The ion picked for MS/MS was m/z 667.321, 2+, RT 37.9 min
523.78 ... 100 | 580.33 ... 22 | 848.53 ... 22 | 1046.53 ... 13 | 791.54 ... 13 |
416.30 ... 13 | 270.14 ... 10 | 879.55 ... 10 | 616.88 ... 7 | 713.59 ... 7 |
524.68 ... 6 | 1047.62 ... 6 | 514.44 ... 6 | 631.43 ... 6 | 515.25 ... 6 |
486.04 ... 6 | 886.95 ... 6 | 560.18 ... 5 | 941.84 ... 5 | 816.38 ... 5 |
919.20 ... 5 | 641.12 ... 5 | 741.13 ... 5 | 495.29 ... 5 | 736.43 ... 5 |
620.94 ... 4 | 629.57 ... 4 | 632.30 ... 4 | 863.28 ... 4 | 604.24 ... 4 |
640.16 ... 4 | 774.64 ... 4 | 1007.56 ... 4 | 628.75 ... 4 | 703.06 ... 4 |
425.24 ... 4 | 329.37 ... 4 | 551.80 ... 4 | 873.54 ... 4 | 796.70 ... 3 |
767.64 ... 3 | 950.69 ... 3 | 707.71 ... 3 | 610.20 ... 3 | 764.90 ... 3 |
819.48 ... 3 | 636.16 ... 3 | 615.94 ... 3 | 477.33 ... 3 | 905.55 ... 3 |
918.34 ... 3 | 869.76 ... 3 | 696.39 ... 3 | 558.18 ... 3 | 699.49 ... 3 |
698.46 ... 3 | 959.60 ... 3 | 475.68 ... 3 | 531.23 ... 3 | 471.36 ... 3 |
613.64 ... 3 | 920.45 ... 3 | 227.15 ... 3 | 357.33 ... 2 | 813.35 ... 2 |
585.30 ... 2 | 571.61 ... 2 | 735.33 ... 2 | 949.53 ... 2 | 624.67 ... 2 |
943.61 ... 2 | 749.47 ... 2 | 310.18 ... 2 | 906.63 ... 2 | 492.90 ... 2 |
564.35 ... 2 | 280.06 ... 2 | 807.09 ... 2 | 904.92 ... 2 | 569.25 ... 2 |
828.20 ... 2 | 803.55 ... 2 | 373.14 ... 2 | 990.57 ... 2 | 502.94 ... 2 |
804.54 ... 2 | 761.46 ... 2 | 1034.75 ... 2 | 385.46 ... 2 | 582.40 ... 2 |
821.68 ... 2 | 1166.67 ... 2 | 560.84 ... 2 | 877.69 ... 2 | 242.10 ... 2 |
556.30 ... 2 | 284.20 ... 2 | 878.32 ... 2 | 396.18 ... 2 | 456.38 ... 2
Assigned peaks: 329.37 = y_3 +PGR, 416.30 = y_4 +S, 531.23 = y_5 +D, 791.54 = y_7 +PY, 848.53 = y_8 +G, 949.53 = y_9 +T, 1046.53 = y_10 +P, 523.78 = y_10^2, 580.33 = y_11^2 +L, 803.55 = b_8, 918.34 = b_9 +D, 270.14 = b_3-18, 357.33 = a_4, 1047.62 = y_10 13C
Likeliest peptide: SSLPTGPYDSPGR, 0.99
PTMs: none
Theoretical neutral mass: 1332.6310 Da
Backbone bonds with an ion: 8 of 12
Precursor neutral mass: 1332.627 Da
Termini: one end was not made by the enzyme

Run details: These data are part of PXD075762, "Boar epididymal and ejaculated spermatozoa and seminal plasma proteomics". The sample material stems from Sus scrofa domesticus. Recorded for this sample: strain: Pietrain; material: epididymal spermatozoa; health: mature fertile; fraction: gel band 18; extract: SDS extraction, SDS-PAGE in-gel tryptic digest. Enzyme: trypsin. Acquisition: CID on LTQ Orbitrap Velos. Fragment m/z values are accurate only to about 0.5.